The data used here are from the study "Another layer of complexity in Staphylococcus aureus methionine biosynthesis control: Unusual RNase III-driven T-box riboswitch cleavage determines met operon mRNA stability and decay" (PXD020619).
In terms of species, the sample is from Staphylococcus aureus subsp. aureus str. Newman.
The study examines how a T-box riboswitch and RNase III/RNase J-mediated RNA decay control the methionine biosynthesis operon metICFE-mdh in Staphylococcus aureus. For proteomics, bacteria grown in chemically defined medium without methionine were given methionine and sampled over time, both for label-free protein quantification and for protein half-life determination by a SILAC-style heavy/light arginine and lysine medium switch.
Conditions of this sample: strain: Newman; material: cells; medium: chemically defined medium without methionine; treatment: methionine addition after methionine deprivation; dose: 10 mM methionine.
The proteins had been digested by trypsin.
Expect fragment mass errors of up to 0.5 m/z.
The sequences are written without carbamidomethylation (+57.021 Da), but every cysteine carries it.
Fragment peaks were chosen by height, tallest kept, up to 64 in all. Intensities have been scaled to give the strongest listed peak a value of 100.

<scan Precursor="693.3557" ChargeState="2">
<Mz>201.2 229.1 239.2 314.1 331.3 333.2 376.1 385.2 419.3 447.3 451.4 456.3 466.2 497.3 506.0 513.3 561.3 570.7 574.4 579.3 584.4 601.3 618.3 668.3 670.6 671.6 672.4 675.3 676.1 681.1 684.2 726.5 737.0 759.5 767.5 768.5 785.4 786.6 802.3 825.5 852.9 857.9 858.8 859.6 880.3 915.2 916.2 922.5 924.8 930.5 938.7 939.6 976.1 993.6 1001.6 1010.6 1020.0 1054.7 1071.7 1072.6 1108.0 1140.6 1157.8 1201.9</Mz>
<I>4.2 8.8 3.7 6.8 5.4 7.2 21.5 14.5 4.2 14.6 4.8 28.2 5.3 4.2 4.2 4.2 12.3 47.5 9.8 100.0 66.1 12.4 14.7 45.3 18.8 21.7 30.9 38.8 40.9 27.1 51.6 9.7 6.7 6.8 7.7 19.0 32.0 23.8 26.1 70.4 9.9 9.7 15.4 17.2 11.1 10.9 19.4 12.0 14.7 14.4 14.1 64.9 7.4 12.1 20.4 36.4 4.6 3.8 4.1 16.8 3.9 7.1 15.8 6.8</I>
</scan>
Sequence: DIFANGAIQAAER(+10) (near certain)
PTMs: a heavy SILAC label on R13
Molecular formula: C53[13C]6H94N14[15N]4O20
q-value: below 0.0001
Organism: Staphylococcus aureus
Observed mass: 1384.697 Da
Order not shown by the fragments: D1-I2, A7-I8
Ions assigned: a2 201.2, b2 229.1, y2 314.1, y3 385.2, a4 419.3, b4 447.3, y4 456.3, y10++ 506.0, b5 561.3, y11++ 579.3, y5 584.4, b6-NH3 601.3, b6 618.3, b7-NH3 672.4, p-H2O++ 684.2, y7 768.5, b8-NH3 785.4, y8 825.5, y9-NH3 922.5, b9 930.5, y9 939.6, y10-NH3 993.6, b10 1001.6, y10 1010.6, b11-H2O 1054.7, b11 1072.6, y11-NH3 1140.6, y11 1157.8, b12 1201.9